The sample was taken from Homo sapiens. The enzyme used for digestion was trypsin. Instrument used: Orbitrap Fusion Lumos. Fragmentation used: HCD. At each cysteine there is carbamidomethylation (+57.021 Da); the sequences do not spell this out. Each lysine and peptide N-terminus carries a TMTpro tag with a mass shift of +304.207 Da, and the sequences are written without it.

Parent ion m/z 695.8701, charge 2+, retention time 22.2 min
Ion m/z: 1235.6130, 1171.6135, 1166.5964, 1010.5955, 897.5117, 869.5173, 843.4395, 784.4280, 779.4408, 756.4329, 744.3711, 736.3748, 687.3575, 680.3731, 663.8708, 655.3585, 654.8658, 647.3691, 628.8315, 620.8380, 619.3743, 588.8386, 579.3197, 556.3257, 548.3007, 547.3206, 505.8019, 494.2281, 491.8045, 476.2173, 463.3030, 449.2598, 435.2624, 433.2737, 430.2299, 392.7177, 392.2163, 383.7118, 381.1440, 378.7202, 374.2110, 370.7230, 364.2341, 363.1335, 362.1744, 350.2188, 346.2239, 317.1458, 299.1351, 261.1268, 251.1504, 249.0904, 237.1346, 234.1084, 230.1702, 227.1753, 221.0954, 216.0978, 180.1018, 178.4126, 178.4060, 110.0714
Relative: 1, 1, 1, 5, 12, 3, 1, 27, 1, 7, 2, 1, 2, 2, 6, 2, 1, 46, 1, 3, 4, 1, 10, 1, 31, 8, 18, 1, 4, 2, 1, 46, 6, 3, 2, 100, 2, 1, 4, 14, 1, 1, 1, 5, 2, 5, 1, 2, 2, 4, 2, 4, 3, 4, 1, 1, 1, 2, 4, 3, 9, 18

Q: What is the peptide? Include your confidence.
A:
#1 QDVHLLM(+15.99)TN (confident)

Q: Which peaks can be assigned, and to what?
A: imm H at 110.0714, y2-H2O at 216.0978, internal M(+15.99)T-CO at 221.0954, internal LL at 227.1753, y2 at 234.1084, internal VH at 237.1346, internal M(+15.99)T at 249.0904, internal HL at 251.1504, internal LM(+15.99) at 261.1268, y3-CH4SO at 317.1458, internal VHL at 350.2188, internal LM(+15.99)T at 362.1744, y3-H2O at 363.1335, internal HLL at 364.2341, internal LLM(+15.99) at 374.2110, y3 at 381.1440, b4-H2O++ at 383.7118, b4++ at 392.7177, y4-CH4SO at 430.2299, b1 at 433.2737, b5++ at 449.2598, internal VHLL at 463.3030, y4-H2O at 476.2173, y4 at 494.2281, b6++ at 505.8019, b2 at 548.3007, b7++ at 579.3197, a3 at 619.3743, b8-H2O++ at 620.8380, b3 at 647.3691, precursor-CH4SO++ at 663.8708, y6-CH4SO at 680.3731, precursor-NH3++ at 687.3575, y6 at 744.3711, a4 at 756.4329, y7-CH4SO at 779.4408, b4 at 784.4280, y7 at 843.4395, a5 at 869.5173, b5 at 897.5117, b6 at 1010.5955

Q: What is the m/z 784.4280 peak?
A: The signal at m/z 784.4280 is annotated b4: the first 4 residues (QDVH), charge 1+.

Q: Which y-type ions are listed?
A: y2, y3, y4, y6 and y7.

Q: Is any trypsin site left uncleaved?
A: The peptide contains none.